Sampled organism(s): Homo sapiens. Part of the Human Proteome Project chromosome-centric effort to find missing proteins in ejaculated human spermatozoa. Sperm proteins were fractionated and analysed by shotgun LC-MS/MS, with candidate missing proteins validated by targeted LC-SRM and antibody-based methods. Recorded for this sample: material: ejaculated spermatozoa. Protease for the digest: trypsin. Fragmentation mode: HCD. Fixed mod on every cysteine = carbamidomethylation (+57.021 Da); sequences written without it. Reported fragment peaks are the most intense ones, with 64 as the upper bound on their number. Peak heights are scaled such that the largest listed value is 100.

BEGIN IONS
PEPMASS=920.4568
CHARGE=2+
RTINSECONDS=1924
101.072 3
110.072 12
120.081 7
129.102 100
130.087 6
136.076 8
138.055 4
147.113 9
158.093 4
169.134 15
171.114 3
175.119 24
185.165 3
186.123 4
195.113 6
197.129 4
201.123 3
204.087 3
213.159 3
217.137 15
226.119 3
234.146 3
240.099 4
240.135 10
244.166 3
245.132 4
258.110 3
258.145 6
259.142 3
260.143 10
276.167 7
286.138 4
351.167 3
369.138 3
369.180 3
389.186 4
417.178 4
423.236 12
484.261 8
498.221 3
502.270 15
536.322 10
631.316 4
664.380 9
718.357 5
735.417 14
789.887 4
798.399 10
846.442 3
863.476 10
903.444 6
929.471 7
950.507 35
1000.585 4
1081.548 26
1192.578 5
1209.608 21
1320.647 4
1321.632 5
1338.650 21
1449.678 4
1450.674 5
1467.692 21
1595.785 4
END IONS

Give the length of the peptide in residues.
15 residues in total.

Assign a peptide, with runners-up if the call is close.
#1 LMKEEQMSQAQLFTR: almost certain, 99%

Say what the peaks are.
950.507 is y8; 1081.548 is y9; 175.119 is y1; 1209.608 is y10; 1338.650 is y11; 1467.692 is y12; 502.270 is b4; 217.137 is a2; 735.417 is y6; 423.236 is y3; 240.135 is internal KE-H2O; 798.399 is y13²⁺; 863.476 is y7; 536.322 is y4; 260.143 is internal MK; 664.380 is y5; 484.261 is b4-H2O; 276.167 is y2; 120.081 is F immonium; 258.145 is internal KE; 1450.674 is y12-NH3; 1192.578 is y10-NH3; 1321.632 is y11-NH3; 1595.785 is y13; 245.132 is b2; 631.316 is b5; 1320.647 is y11-H2O; 158.093 is y1-NH3; 389.186 is internal MKE; 789.887 is y13-NH3²⁺; 240.099 is internal EQ-H2O; 1449.678 is y12-H2O; 258.110 is internal EQ; 101.072 is Q immonium; 846.442 is y7-NH3; 259.142 is y2-NH3

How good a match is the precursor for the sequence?
Calculated m/z 920.4582 implies an error of -1.5 ppm.

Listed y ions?
y1, y2, y3, y4, y5, y6, y7, y8, y9, y10, y11, y12 and y13.

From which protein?
Acyl-coenzyme A thioesterase THEM4 (THEM4, Q5T1C6), residues 99 to 113.

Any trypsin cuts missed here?
1, namely after K3.